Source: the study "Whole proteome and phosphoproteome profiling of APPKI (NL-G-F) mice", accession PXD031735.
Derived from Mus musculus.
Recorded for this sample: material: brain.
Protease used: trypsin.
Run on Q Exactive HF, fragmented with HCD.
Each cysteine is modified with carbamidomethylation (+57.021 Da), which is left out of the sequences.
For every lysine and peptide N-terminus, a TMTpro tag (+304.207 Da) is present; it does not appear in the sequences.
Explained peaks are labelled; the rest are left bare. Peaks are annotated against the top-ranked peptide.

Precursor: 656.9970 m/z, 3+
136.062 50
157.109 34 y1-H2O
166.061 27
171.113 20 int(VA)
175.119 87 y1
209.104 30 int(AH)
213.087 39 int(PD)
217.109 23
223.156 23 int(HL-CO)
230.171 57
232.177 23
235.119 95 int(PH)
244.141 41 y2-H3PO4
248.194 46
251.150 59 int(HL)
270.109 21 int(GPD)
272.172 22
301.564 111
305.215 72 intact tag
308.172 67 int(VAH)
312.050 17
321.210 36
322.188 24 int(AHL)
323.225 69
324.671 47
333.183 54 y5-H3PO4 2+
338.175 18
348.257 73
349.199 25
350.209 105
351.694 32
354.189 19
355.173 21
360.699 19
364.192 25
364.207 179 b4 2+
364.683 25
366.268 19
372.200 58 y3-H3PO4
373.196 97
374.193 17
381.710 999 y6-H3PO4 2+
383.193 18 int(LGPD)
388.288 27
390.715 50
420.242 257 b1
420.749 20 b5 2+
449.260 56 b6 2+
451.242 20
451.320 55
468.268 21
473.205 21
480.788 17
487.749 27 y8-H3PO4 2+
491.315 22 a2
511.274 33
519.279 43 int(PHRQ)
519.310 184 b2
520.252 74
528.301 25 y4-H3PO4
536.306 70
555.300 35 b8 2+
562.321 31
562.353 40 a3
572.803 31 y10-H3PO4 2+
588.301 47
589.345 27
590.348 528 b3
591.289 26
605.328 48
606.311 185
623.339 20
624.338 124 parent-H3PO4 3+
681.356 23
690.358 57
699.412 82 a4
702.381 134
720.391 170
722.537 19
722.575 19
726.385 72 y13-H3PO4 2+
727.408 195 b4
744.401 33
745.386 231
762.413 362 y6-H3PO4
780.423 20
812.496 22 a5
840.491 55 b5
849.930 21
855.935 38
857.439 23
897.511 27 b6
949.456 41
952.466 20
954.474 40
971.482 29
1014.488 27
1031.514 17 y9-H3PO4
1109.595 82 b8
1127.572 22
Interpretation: DVAHLGPDPHRQS(+79.97)R
How sure: firm
Lower-ranked matches: -
Mods: phosphorylation on S13
Theoretical neutral mass: 1967.9652 Da
Precursor mass error: +2.0 ppm
Intensity explained: 60%
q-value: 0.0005
Protein's organism: Mus musculus
Stretches of unproven order: P7-D8, P9-S13